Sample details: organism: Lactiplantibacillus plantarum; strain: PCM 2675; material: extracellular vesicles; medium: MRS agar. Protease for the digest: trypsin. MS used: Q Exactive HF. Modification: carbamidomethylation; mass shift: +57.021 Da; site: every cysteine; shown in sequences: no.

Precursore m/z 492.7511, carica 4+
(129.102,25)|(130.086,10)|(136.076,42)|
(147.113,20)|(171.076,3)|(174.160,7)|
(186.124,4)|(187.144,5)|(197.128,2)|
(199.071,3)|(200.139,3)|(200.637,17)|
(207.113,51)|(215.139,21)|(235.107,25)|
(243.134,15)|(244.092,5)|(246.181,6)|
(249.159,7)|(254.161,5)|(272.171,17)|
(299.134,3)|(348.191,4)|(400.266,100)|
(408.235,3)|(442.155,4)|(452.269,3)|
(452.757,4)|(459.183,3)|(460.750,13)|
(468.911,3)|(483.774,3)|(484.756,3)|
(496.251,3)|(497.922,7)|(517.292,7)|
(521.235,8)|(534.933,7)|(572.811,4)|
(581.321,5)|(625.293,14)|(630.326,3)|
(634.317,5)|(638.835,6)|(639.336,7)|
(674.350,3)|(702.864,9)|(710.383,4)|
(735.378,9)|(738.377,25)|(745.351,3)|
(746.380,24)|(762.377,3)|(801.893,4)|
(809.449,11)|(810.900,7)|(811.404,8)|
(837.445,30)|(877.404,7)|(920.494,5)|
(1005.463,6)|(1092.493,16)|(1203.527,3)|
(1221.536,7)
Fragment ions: 147.113 -> y1+ +K, 400.266 -> y3+ +PR, 200.637 -> y3++, 735.378 -> y6+ +GYD, 920.494 -> y8+ +GK, 460.750 -> y8++, 517.292 -> y9++ +I, 581.321 -> y10++ +Q, 638.835 -> y11++ +D, 674.350 -> y12++ +A, 702.864 -> y13++ +G, 468.911 -> y13+++, 746.380 -> y14++ +S, 497.922 -> y14+++, 810.900 -> y15++ +E, 235.107 -> b2+ +AY, 348.191 -> b3+ +I, 129.102 -> y1-H2O+, 130.086 -> y1-NH3+, 572.811 -> y10-NH3++, 630.326 -> y11-NH3++, 801.893 -> y15-H2O++, 207.113 -> a2+, 186.124 -> internal GK, 215.139 -> internal IE-CO, 243.134 -> internal IE, 244.092 -> internal DQ, 254.161 -> internal PR, 136.076 -> imm Y, 639.336 -> y11++ isotope, 811.404 -> y15++ isotope
Possible peptides:
1. AYIESGADQIGKGYDPRK, near certain, 99%
Chemical formula: C86H134N24O29
Precursor mass error: +0.2 ppm
Intensity explained: 67%
Bonds covered: 12 of 17
Order taken from the database: A1-Y2, G11-K12, G13-D15, P16-R17